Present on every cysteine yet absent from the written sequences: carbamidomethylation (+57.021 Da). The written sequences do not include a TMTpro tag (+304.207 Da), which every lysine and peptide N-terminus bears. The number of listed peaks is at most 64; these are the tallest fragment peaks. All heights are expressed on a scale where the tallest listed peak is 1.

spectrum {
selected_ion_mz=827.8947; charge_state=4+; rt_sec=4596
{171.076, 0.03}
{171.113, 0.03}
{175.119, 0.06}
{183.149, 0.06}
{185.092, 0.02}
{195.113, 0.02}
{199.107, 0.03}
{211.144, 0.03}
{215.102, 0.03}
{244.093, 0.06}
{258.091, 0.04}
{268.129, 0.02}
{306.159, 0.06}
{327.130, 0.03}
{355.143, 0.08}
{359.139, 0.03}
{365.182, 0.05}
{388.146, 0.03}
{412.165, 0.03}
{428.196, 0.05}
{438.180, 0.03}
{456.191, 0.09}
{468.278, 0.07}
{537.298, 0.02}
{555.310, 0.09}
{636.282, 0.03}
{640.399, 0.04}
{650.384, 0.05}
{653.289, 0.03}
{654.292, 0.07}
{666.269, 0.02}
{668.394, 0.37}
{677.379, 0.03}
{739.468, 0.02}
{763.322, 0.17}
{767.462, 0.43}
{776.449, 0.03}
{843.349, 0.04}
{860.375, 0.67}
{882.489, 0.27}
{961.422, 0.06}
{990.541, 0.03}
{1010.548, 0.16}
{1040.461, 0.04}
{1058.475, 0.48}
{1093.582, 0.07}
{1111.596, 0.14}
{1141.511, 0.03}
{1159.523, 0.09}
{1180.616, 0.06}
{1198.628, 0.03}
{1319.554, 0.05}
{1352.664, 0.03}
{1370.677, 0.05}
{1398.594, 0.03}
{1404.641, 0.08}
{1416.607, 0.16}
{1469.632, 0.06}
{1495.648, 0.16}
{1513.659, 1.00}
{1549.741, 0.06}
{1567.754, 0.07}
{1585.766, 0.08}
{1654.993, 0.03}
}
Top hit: YSLVDQTSGDQSPLPPCTPTPPCAEMR [0.99]
Modified residues: only the fixed ones; Molecular formula: C134[13C]7H223N35[15N]2O48S3; Precursor mass error: +0.4 ppm; Explained intensity: 91%; Bonds covered: 21 of 26; Protein: Tyrosine-protein phosphatase non-receptor type 11 (Ptpn11, P41499); Location: 547-573; Taxon: Rattus norvegicus; Observed mass: 3307.550 Da; Order not shown by the fragments: G9-D10, Q11-S12, P13-L14, C23-E25
Fragment matches:
mz,ion
175.119,y1
306.159,y2
666.269,y5
763.322,y6
860.375,y7
961.422,y8
1058.475,y9
1159.523,y10
1319.554,y11
1416.607,y12
1513.659,y13
468.278,b1
555.310,b2
668.394,b3
767.462,b4
882.489,b5
1010.548,b6
1111.596,b7
1198.628,b8
1370.677,b10
1585.766,b12
843.349,y7-NH3
1040.461,y9-H2O
1141.511,y10-H2O
1398.594,y12-H2O
1495.648,y13-H2O
537.298,b2-H2O
650.384,b3-H2O
1093.582,b7-H2O
1180.616,b8-H2O
1352.664,b10-H2O
1567.754,b12-H2O
640.399,a3
739.468,a4
171.113,int(TP-CO)
183.149,int(PL-CO)
185.092,int(SP)
195.113,int(PP)
199.107,int(TP)
211.144,int(PL)
215.102,int(VD)
244.093,int(DQ)
258.091,int(PC)
355.143,int(PPC)
359.139,int(PCT)
388.146,int(SGDQ)
456.191,int(PPCT)
654.292,int(PPCTPT)

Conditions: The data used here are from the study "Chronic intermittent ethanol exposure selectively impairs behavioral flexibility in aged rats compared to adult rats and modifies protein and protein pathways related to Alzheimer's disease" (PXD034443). Species of origin: Rattus norvegicus. Sample conditions: material: hippocampus; time: young adult (8 weeks old at start); tmt mix: ethanol gavage and water gavage rats; fraction: 20. The proteins underwent trypsin digestion. Instrument | Q Exactive HF.